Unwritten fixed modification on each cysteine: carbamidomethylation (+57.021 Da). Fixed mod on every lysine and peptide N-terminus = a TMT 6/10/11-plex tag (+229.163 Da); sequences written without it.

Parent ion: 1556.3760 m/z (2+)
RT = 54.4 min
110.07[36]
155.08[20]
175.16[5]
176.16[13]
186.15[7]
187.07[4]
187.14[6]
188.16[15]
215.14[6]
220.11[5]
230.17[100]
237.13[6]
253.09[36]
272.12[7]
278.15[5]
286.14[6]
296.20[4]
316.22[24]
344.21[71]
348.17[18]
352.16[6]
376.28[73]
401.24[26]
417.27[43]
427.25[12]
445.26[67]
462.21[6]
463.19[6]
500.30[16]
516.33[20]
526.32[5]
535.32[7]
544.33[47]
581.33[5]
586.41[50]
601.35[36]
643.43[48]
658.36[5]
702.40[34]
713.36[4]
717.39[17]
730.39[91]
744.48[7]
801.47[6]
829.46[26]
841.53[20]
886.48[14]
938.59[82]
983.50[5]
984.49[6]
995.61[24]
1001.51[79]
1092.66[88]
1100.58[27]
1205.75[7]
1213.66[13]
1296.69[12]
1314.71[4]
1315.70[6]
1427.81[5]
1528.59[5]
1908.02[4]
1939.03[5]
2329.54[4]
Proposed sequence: NTVGEVGDVITIQVHDIPGPPTGPIK
Chance of being right: 0.99
Chemical formula: C134[13C]8H233N33[15N]2O42
Error: -0.2 ppm
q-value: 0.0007
Protein's organism: Mus musculus
Observed mass: 3110.737 Da
Fragment matches: 110.07 immonium H; 155.08 internal PG; 187.07 internal GE; 187.14 internal IT-CO; 215.14 internal IT; 230.17 tag ion; 237.13 internal VH; 253.09 internal HD; 272.12 internal VGD; 286.14 internal VGE; 316.22 a1; 344.21 b1; 352.16 internal VHD; 376.28 y1; 417.27 a2; 427.25 b2-H2O; 445.26 b2; 516.33 a3; 526.32 b3-H2O; 544.33 b3; 586.41 y3; 601.35 b4; 643.43 y4; 702.40 a5; 713.36 b5-NH3; 730.39 b5; 744.48 y5; 801.47 a6; 829.46 b6; 841.53 y6; 886.48 b7; 938.59 y7; 983.50 b8-H2O; 984.49 b8-NH3; 995.61 y8; 1001.51 b8; 1092.66 y9; 1100.58 b9; 1205.75 y10; 1213.66 b10; 1296.69 b11-H2O; 1314.71 b11; 1315.70 b11 iso1

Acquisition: Sample from Mus musculus. Muscle cryosections lysed in SDS, filter-aided digestion with trypsin, TMT10plex labelling, IPG-IEF pH 3.7-4.9 peptide fractionation; nanoLC C18 with DMSO/formic acid gradient, Q Exactive data-dependent top-5 HCD. Sample conditions: strain: C57BL/6 background; material: tibialis anterior muscle; health: mixed: healthy and Duchenne muscular dystrophy models; multiplexed genotypes: wild type, mdx, mdx52 (3 mice each); fraction: IEF fraction 50. The digest was prepared with trypsin. Measured on Q Exactive (HCD).